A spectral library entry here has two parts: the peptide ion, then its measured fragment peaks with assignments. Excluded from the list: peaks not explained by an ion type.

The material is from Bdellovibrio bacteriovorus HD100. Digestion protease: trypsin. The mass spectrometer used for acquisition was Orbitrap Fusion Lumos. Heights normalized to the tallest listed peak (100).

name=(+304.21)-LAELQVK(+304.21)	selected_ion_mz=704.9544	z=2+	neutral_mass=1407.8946
#Peak m/z, Abundance [%], Annotation
305.214, 52, whole tag
390.303, 35, a1
418.298, 87, b1
451.319, 100, y1
489.336, 29, b2
550.388, 50, y2
590.384, 30, a3
618.377, 76, b3
661.422, 13, y3-17
678.445, 32, y3
731.461, 52, b4
791.533, 30, y4
859.519, 81, b5
920.574, 18, y5
958.586, 43, b6
991.610, 44, y6
$$$$
Certainty: 99%

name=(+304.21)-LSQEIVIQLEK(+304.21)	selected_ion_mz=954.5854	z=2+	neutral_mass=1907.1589
#Peak m/z, Abundance [%], Annotation
305.214, 32, whole tag
390.301, 24, a1
418.298, 53, b1
451.320, 83, y1
580.362, 34, y2
633.388, 25, b3
693.445, 46, y3
762.431, 100, b4
821.502, 55, y4
875.512, 87, b5
934.588, 49, y5
974.583, 87, b6
1033.655, 47, y6
1087.667, 42, b7
1146.741, 26, y7
1215.728, 46, b8
1490.862, 20, y10
$$$$
Certainty: 99%

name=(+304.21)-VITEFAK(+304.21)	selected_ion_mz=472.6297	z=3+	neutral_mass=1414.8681
#Peak m/z, Abundance [%], Annotation
120.080, 58, imm F
219.112, 2, internal FA
231.097, 4, internal TE
261.682, 3, y2^2
305.213, 14, whole tag
376.287, 12, a1
404.282, 61, b1
451.319, 100, y1
517.366, 33, b2
522.356, 64, y2
600.404, 32, b3-18
618.413, 20, b3
652.398, 17, y3-17
669.423, 17, y3
719.460, 9, a4
729.449, 10, b4-18
747.456, 54, b4
$$$$
Certainty: 95%

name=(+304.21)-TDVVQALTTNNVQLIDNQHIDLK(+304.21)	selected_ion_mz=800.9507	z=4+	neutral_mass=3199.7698
#Peak m/z, Abundance [%], Annotation
200.103, 3, internal QA
215.139, 2, internal LT
216.097, 3, internal TN
228.134, 9, internal VQ
229.092, 3, internal NN
268.165, 3, internal ALT-18
286.176, 3, internal ALT
305.214, 2, whole tag
328.161, 4, internal NNV
330.140, 4, internal TNN
406.263, 3, b1
429.209, 3, internal TNNV
431.186, 3, internal TTNN
451.319, 22, y1
465.290, 9, y5^2
521.288, 28, b2
564.403, 20, y2
586.340, 7, y7^2
592.365, 4, a3
620.357, 100, b3
643.853, 13, y8^2
679.430, 41, y3
700.395, 12, y9^2
719.425, 70, b4
756.937, 13, y10^2
792.514, 23, y4
811.959, 6, y11-18^2
812.455, 23, y11-17^2
820.966, 10, y11^2
847.483, 32, b5
870.500, 10, y12^2
918.520, 40, b6
927.523, 5, y13^2
929.572, 20, y5
976.035, 3, y14-17^2
984.548, 4, y14^2
1026.553, 4, y15-17^2
1031.604, 17, b7
1035.071, 4, y15^2
1057.636, 4, y6
1085.592, 5, y16^2
1086.092, 8, y16^2 13C
1132.656, 4, b8
1171.671, 7, y7
1286.703, 12, y8
1399.783, 7, y9
1512.868, 4, y10
$$$$
Certainty: 99%